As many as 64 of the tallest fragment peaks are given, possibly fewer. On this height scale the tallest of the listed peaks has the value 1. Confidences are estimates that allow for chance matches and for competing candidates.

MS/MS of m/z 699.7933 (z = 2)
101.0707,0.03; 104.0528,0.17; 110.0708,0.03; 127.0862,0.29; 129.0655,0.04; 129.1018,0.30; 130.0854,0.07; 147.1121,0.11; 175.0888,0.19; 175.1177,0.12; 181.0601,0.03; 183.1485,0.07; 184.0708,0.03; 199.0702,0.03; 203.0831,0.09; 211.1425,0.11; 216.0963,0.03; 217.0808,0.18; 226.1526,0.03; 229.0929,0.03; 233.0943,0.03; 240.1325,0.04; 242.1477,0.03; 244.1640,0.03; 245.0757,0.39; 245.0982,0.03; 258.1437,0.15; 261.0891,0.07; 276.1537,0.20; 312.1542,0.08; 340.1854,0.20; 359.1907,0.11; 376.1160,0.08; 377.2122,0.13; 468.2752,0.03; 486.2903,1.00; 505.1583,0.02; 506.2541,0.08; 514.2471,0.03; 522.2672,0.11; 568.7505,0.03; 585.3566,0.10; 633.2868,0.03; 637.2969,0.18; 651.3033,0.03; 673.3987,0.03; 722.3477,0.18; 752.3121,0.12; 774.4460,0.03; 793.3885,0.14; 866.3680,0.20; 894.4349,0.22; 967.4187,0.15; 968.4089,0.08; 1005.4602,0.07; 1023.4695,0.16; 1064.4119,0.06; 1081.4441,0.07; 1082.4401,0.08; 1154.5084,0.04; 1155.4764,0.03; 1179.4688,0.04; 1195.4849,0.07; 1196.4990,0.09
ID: DEMETAAESC[+57.0215]KK
Estimated confidence: fairly high, 90%
Also possible: -
Bonds covered: 8 of 11 | Observed mass: 1397.572 Da | Stretches of unproven order: D1-E2, S9-K11
Matched peaks:
101.0707,0.03 = ?; 104.0528,0.17 = immonium M; 110.0708,0.03 = ?; 127.0862,0.29 = ?; 129.0655,0.04 = ?; 129.1018,0.30 = y1-H2O; 130.0854,0.07 = y1-NH3; 147.1121,0.11 = y1; 175.0888,0.19 = ?; 175.1177,0.12 = ?; 181.0601,0.03 = ?; 183.1485,0.07 = ?; 184.0708,0.03 = ?; 199.0702,0.03 = ?; 203.0831,0.09 = ?; 211.1425,0.11 = ?; 216.0963,0.03 = ?; 217.0808,0.18 = a2; 226.1526,0.03 = ?; 229.0929,0.03 = ?; 233.0943,0.03 = ?; 240.1325,0.04 = ?; 242.1477,0.03 = ?; 244.1640,0.03 = ?; 245.0757,0.39 = b2; 245.0982,0.03 = ?; 258.1437,0.15 = ?; 261.0891,0.07 = ?; 276.1537,0.20 = ?; 312.1542,0.08 = ?; 340.1854,0.20 = ?; 359.1907,0.11 = ?; 376.1160,0.08 = b3; 377.2122,0.13 = ?; 468.2752,0.03 = ?; 486.2903,1.00 = ?; 505.1583,0.02 = b4; 506.2541,0.08 = ?; 514.2471,0.03 = ?; 522.2672,0.11 = y4; 568.7505,0.03 = y10-H2O(2+); 585.3566,0.10 = ?; 633.2868,0.03 = ?; 637.2969,0.18 = ?; 651.3033,0.03 = y5; 673.3987,0.03 = ?; 722.3477,0.18 = y6; 752.3121,0.12 = ?; 774.4460,0.03 = ?; 793.3885,0.14 = y7; 866.3680,0.20 = ?; 894.4349,0.22 = y8; 967.4187,0.15 = ?; 968.4089,0.08 = ?; 1005.4602,0.07 = y9-H2O; 1023.4695,0.16 = y9; 1064.4119,0.06 = ?; 1081.4441,0.07 = ?; 1082.4401,0.08 = ?; 1154.5084,0.04 = y10; 1155.4764,0.03 = ?; 1179.4688,0.04 = ?; 1195.4849,0.07 = ?; 1196.4990,0.09 = ?

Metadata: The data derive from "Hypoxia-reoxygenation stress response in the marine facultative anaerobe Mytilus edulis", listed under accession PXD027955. The biological material was derived from Mytilus edulis. Recorded for this sample: material: digestive gland mitochondria; extract: phosphoprotein enrichment; treatment: hypoxia-reoxygenation (10 min anoxia, 15 min reoxygenation). Peptides were produced with trypsin as the protease. MS instrument: Q Exactive.